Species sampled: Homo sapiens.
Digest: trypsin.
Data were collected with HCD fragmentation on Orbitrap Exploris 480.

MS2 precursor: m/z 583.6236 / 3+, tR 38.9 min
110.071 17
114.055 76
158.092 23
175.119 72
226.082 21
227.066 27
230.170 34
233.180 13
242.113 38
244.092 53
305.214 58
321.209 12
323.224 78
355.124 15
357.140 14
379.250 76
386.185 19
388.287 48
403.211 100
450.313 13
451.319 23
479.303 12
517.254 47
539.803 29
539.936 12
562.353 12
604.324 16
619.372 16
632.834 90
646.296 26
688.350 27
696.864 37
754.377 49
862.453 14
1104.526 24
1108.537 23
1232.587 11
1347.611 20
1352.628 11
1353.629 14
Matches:
* [Acetyl]-AQDQGEK[TMTpro]ENPMR, probability 0.99
PTMs: acetylation on the N-terminus and a TMTpro tag on K7; Chemical formula: C65[13C]7H118N20[15N]2O26S; Bond coverage: 10 of 11; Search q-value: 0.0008; Protein match: Large ribosomal subunit protein uL5 (RPL11, P62913); Organism: Homo sapiens; Precursor neutral mass: 1747.849 Da; Order not shown by the fragments: P10-M11
Peak assignments: {"b1": 114.055, "y1-NH3": 158.092, "y1": 175.119, "b2": 242.113, "QD internal": 244.092, "intact tag": 305.214, "b3": 357.140, "y3-NH3": 386.185, "y3": 403.211, "y4": 517.254, "y6(2+)": 539.803, "EK[TMTpro] internal": 562.353, "y7(2+)": 604.324, "GEK[TMTpro] internal": 619.372, "y8(2+)": 632.834, "y5": 646.296, "y9-NH3(2+)": 688.350, "y9(2+)": 696.864, "y10(2+)": 754.377}